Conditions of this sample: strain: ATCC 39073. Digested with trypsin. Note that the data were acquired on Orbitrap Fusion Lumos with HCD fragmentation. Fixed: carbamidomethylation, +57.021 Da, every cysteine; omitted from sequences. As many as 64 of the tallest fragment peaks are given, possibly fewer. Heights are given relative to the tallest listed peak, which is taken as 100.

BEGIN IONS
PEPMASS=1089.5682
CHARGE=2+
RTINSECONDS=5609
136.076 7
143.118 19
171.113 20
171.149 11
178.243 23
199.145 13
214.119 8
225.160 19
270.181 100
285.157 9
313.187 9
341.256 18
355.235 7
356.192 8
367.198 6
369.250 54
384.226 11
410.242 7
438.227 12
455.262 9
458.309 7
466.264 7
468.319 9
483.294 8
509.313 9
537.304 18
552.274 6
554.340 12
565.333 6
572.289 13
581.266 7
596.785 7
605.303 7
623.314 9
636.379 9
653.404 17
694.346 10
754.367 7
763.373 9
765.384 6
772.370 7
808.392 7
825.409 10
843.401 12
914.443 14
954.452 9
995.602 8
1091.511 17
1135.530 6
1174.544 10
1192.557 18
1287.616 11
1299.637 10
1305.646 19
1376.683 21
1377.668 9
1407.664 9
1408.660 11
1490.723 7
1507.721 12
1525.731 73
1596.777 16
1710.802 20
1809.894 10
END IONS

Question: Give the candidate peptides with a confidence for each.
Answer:
#1 GIVVVNAPEGNTIAAAEHTIAM	0.99

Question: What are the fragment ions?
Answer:
ion	m/z
a2+	143.118
b2+	171.113
internal-VV-CO	171.149
internal-VV	199.145
internal-VN	214.119
b3+	270.181
internal-VNA	285.157
internal-VVN	313.187
a4+	341.256
b4+	369.250
internal-VVNA	384.226
b5+	468.319
b6-NH3+	565.333
y5+	572.289
b7-NH3+	636.379
b7+	653.404
y7-H2O+	754.367
y15++	763.373
y7+	772.370
y8+	843.401
y9+	914.443
y13+	1299.637
y15-H2O+	1507.721
y15+	1525.731
y16+	1596.777
y17+	1710.802
y18+	1809.894

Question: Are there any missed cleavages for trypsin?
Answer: None.

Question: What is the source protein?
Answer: D-3-phosphoglycerate dehydrogenase (Moth_0020, Q2RMH9), residues 86 to 107 (not unique: other genes encoding it, 1).

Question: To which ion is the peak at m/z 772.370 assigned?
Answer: m/z 772.370 corresponds to y7+, i.e. the last 7 residues (AEHTIAM), charge 1+.

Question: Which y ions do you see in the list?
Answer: y5, y7, y8, y9, y13, y15, y16, y17 and y18.